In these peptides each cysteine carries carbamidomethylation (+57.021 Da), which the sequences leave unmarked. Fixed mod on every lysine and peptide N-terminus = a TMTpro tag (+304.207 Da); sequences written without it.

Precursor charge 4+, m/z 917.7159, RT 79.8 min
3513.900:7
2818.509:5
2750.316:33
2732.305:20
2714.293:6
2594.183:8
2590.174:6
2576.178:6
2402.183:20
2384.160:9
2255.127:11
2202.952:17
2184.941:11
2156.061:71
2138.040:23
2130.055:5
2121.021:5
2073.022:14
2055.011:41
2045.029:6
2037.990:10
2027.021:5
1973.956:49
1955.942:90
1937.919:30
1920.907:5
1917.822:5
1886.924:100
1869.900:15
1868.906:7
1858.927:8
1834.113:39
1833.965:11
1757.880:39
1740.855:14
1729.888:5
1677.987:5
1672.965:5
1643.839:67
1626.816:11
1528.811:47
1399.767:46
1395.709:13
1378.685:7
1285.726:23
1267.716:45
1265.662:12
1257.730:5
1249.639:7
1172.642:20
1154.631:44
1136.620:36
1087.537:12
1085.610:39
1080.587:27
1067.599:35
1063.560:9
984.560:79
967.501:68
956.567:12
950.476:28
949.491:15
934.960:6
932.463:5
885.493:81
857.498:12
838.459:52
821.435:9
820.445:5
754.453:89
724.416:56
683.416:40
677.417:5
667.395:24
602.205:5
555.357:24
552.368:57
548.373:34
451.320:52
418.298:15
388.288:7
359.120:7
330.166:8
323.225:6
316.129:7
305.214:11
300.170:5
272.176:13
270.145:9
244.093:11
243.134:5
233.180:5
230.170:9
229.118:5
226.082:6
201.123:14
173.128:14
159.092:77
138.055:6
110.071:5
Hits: {"IHQAMVTSLNEDNESVTVEWIENGDTK": "confident, 99%"}
PTMs: only the fixed ones; Molecular formula: C145[13C]14H253N37[15N]4O55S; Theoretical neutral mass: 3666.8333 Da; Intensity explained: 82%; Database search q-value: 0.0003
Peaks accounted for: y1 451.320 | y2 552.368 | y3 667.395 | y4 724.416 | y5 838.459 | y6 967.501 | y7 1080.587 | y9 1395.709 | b1 418.298 | b2 555.357 | b3 683.416 | b4 754.453 | b5 885.493 | b6 984.560 | b7 1085.610 | b8 1172.642 | b9 1285.726 | b10 1399.767 | b11 1528.811 | b12 1643.839 | b13 1757.880 | b14 1886.924 | b15 1973.956 | b16 2073.022 | b17++ 1087.537 | b19 2402.183 | y5-H2O 820.445 | y5-NH3 821.435 | y6-H2O 949.491 | y6-NH3 950.476 | y7-NH3 1063.560 | y8-NH3 1249.639 | y9-NH3 1378.685 | b7-H2O 1067.599 | b8-H2O 1154.631 | b9-H2O 1267.716 | b12-NH3 1626.816 | b13-NH3 1740.855 | b14-H2O 1868.906 | b14-NH3 1869.900 | b14-H2O++ 934.960 | b15-H2O 1955.942 | b16-H2O 2055.011 | b17-H2O 2156.061 | b18-H2O 2255.127 | b19-H2O 2384.160 | a5 857.498 | a6 956.567 | a9 1257.730 | a13 1729.888 | a14 1858.927 | a16 2045.029 | internal VT-CO 173.128 | internal VT 201.123 | internal NE-H2O 226.082 | internal VE 229.118 | internal IE 243.134 | internal NE 244.093 | internal WI-CO 272.176 | internal WI 300.170 | internal EW 316.129 | internal TVE 330.166 | internal NED 359.120 | immonium H 110.071 | immonium W 159.092 | whole tag 305.214

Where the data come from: Sample origin: Rattus norvegicus. The sample: material: hippocampus; time: young adult (8 weeks old at start); tmt mix: ethanol gavage and water gavage rats; fraction: 19. Proteolysis was carried out with trypsin. Mass spectrometer: Q Exactive HF.